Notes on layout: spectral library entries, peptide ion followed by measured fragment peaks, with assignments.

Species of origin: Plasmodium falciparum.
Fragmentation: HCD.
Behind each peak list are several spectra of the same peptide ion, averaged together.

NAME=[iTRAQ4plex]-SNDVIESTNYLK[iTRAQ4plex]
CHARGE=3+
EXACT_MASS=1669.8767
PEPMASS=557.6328
# Peak m/z | Relative intensity | ion
110.072 | 10 | 
129.102 | 12 | 
136.076 | 30 | Imm-Y
145.107 | 7 | tag ion
145.113 | 5 | 
171.077 | 7 | 
175.108 | 4 | 
175.119 | 5 | 
181.061 | 5 | 
199.072 | 5 | 
216.098 | 7 | TN internal
243.134 | 5 | IE internal
250.119 | 7 | 
291.216 | 65 | y1
337.186 | 5 | 
346.185 | 4 | b2
402.296 | 5 | 
404.300 | 59 | y2
459.209 | 7 | 
461.212 | 86 | b3
522.270 | 4 | 
532.286 | 5 | a4
560.281 | 100 | b4
567.364 | 30 | y3
618.305 | 7 | 
662.325 | 7 | 
664.385 | 8 | y4-NH3
671.362 | 4 | 
673.365 | 50 | b5
681.407 | 19 | y4
724.313 | 4 | 
765.434 | 4 | y5-NH3
782.454 | 6 | y5
802.409 | 19 | b6
833.466 | 5 | 
852.465 | 5 | y6-NH3
869.490 | 7 | y6
871.426 | 8 | b7-H2O
981.504 | 4 | y7-NH3
998.530 | 5 | y7
ID confidence: 99%

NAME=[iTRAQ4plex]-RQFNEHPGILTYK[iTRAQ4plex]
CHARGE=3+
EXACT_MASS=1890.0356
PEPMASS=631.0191
# Peak m/z | Relative intensity | ion
110.071 | 19 | Imm-H
145.109 | 28 | tag ion
155.081 | 18 | 
175.119 | 17 | 
291.215 | 72 | y1
364.202 | 23 | 
378.247 | 17 | 
382.209 | 11 | 
428.262 | 30 | 
439.254 | 26 | 
448.233 | 55 | 
449.283 | 12 | 
454.278 | 21 | y2
464.746 | 15 | 
478.745 | 17 | b6(2+)
488.788 | 13 | 
496.300 | 19 | 
498.291 | 20 | 
500.293 | 12 | 
520.322 | 15 | 
541.350 | 12 | 
555.327 | 27 | y3
555.781 | 11 | b8(2+)
585.293 | 52 | 
607.295 | 16 | 
609.396 | 100 | 
622.385 | 28 | 
668.411 | 23 | y4
688.413 | 23 | 
698.377 | 12 | 
699.905 | 14 | 
702.427 | 54 | 
727.398 | 39 | 
749.441 | 15 | 
763.485 | 13 | y5-H2O
795.429 | 18 | 
803.438 | 45 | 
813.964 | 12 | 
819.422 | 20 | b5
956.481 | 16 | b6
ID confidence: 99%

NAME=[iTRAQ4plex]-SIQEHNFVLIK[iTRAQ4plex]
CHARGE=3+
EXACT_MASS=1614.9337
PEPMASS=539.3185
# Peak m/z | Relative intensity | ion
136.076 | 10 | 
145.108 | 18 | tag ion
246.193 | 8 | 
291.215 | 100 | y1
312.186 | 11 | 
356.200 | 11 | 
362.252 | 17 | 
370.196 | 22 | b5(2+)
387.237 | 10 | 
402.249 | 10 | 
404.299 | 53 | y2
419.274 | 76 | 
427.218 | 46 | b6(2+)
432.757 | 27 | 
443.286 | 22 | 
447.309 | 15 | 
460.253 | 29 | 
473.284 | 18 | b3
477.242 | 14 | 
486.306 | 19 | 
489.300 | 10 | 
500.753 | 22 | b7(2+)
516.818 | 16 | 
516.859 | 22 | 
517.320 | 19 | 
517.383 | 48 | y3
526.324 | 11 | 
527.776 | 17 | 
532.360 | 20 | 
581.840 | 15 | 
595.370 | 8 | 
602.327 | 40 | b4
604.379 | 15 | 
616.452 | 26 | y4
619.355 | 54 | 
623.364 | 31 | 
719.406 | 12 | 
736.451 | 11 | 
763.519 | 8 | y5
816.458 | 11 | 
ID confidence: 99%

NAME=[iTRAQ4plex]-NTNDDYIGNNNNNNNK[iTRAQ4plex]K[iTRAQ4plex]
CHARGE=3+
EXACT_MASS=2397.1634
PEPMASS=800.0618
# Peak m/z | Relative intensity | ion
110.071 | 15 | 
136.075 | 32 | Imm-Y
145.108 | 24 | tag ion
212.067 | 11 | 
216.099 | 8 | TN internal
228.182 | 12 | 
229.094 | 13 | NN internal
259.153 | 31 | b1
291.216 | 40 | y1
453.275 | 10 | y5(2+)
474.244 | 14 | b3
510.298 | 10 | y6(2+)
519.306 | 9 | 
563.414 | 14 | y2
589.273 | 38 | b4
615.827 | 8 | y8-NH3(2+)
624.340 | 11 | y8(2+)
677.460 | 12 | y3
681.360 | 8 | y9(2+)
692.846 | 9 | 
701.361 | 22 | y10-NH3(2+)
704.299 | 89 | b5
709.874 | 33 | y10(2+)
718.893 | 21 | 
750.890 | 17 | 
757.900 | 10 | y11-NH3(2+)
788.715 | 24 | 
791.500 | 12 | y4
793.721 | 18 | 
794.390 | 100 | precursor-NH3(3+)
839.445 | 9 | 
847.946 | 17 | y12(2+)
867.362 | 48 | b6
896.947 | 9 | y13-NH3(2+)
905.459 | 9 | y13(2+)
905.543 | 10 | y5
980.449 | 14 | b7
1019.589 | 9 | y6
1119.031 | 17 | 
1127.540 | 20 | 
ID confidence: 99%